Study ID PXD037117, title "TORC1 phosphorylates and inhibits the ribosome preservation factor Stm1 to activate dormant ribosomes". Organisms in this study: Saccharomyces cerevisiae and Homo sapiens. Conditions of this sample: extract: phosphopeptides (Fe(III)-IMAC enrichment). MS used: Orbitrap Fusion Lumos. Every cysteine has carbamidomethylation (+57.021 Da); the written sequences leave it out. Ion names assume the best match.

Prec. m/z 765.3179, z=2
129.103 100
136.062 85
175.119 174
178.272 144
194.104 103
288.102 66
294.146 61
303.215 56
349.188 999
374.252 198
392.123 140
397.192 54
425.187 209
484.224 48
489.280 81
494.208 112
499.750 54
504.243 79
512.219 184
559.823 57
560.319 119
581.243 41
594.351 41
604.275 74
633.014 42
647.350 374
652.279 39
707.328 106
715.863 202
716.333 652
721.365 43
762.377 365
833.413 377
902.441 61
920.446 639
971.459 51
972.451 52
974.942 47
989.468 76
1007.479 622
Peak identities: no ion series assigned
Candidates: none found